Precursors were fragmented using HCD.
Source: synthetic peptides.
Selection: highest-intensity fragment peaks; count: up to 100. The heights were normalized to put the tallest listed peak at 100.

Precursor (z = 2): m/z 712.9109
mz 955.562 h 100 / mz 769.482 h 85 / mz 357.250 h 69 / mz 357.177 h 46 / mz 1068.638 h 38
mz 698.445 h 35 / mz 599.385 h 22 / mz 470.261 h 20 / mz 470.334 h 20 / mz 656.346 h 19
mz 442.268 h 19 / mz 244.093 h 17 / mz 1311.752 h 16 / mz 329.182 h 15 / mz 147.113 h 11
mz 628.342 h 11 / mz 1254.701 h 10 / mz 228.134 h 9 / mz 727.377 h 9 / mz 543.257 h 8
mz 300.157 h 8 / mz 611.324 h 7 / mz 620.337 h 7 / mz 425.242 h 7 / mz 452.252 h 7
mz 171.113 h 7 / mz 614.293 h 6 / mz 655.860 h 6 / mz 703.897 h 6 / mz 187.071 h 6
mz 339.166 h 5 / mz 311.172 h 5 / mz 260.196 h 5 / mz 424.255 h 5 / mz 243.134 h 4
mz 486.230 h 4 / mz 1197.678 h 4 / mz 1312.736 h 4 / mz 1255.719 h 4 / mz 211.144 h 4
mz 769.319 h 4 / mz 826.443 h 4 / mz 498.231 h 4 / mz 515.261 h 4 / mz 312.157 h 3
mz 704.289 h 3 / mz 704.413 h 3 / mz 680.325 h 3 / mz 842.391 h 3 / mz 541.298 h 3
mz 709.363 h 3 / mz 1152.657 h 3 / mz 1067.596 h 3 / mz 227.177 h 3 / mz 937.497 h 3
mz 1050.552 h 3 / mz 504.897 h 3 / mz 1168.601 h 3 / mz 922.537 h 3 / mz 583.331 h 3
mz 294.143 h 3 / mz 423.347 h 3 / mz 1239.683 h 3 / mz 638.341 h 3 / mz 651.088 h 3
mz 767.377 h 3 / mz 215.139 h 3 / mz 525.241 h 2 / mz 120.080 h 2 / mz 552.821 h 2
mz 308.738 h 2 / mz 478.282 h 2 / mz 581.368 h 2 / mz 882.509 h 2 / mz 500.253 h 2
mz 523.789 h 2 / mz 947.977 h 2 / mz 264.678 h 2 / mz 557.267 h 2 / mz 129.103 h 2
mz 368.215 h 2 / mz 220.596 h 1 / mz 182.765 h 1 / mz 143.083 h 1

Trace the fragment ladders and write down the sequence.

Given a precursor m/z of 712.9109 and a charge of 2+, the neutral mass equals 1423.807 Da.

y ladder as read from the C-terminus, with water plus a proton (19.018) as the base:
y1 147.113: +128.095 = K
y2 260.196: +113.083 = L/I
y3 357.250: +97.054 = P
y4 470.334: +113.084 = L/I
y6 698.445: +228.111 = a gap (could be D + L/I, or E + V, or M + P, in either order)
y7 769.482: +71.037 = A
y8 955.562: +186.080 = W
y9 1068.638: +113.076 = L/I
y10 1197.678: +129.040 = E
y11 1254.701: +57.023 = G
Remaining mass between the last y ion and MH+: 170.11 = a gap (could be A + V, or G + L/I, in either order)

From a start of one proton (1.007), the b ions read from the N-terminal end:
b2 171.113: +170.106 = a gap (could be A + V, or G + L/I, in either order)
b3 228.134: +57.021 = G
b4 357.177: +129.043 = E
b5 470.261: +113.084 = L/I
b6 656.346: +186.085 = W
b7 727.377: +71.031 = A
b8 826.443: +99.066 = V

Across the two ladders, b 826.443 to the complement of y 470.334: 129.04 = E

Together the steps give <gap 170.106>GELWAVELPLK, with each open stretch written as its mass. Mass does not tell L from I, so L stands for either.

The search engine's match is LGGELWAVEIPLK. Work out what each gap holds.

LG accounts for the 170.106 gap (calc. 170.106).
Peptide mass: 1423.808 Da (calculated).

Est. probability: 99%
Peak identities: 129.103: y1-H2O, 147.113: y1, 171.113: b2, 187.071: internal GE, 211.144: internal IP, 215.139: internal EL-CO, 228.134: b3, 243.134: internal EL, 244.093: internal GGE, 260.196: y2, 300.157: internal GEL, 329.182: a4, 339.166: b4-H2O, 357.177: b4, 357.250: y3, 442.268: a5, 452.252: b5-H2O, 470.261: b5, 470.334: y4, 478.282: y8++, 500.253: internal ELWA, 581.368: y5-H2O, 628.342: a6, 656.346: b6, 698.445: y6, 703.897: prec-H2O++, 709.363: b7-H2O, 727.377: b7, 769.482: y7, 826.443: b8, 955.562: y8, 1050.552: b10-H2O, 1068.638: y9, 1197.678: y10, 1254.701: y11